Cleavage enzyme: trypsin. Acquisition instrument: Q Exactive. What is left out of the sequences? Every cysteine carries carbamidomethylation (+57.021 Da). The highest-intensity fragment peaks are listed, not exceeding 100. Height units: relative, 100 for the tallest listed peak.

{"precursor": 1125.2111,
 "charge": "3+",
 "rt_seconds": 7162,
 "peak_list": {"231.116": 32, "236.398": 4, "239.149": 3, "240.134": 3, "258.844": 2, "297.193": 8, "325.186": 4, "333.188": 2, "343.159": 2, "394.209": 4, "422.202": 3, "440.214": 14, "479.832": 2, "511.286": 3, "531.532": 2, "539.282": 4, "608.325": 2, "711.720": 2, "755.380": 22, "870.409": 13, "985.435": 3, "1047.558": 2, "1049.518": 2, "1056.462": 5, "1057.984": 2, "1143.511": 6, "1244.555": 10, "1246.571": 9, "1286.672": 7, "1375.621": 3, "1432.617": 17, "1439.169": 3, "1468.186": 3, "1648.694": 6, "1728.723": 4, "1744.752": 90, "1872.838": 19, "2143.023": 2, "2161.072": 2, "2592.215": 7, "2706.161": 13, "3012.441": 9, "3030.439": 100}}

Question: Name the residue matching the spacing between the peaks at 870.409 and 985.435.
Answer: Gap 115.026: aspartate (D), residue mass 115.027.

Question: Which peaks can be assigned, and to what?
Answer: y28 3030.439, y16 1744.752, b2 231.116, y6 755.380, y17 1872.838, y13 1432.617, int PGGID 440.214, y7 870.409, y11 1244.555, y22 2+ 1246.571, y28-H2O 3012.441, y10 1143.511, y9 1056.462, int PGGIDV 539.282, int IPGG 325.186, y12 1375.621, y8 985.435, y3 333.188, y5 608.325, int GGID 343.159

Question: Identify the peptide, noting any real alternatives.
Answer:
#1 MVIPGGIDVNTYLQKPSQGMTSADDFFQGTR (confident)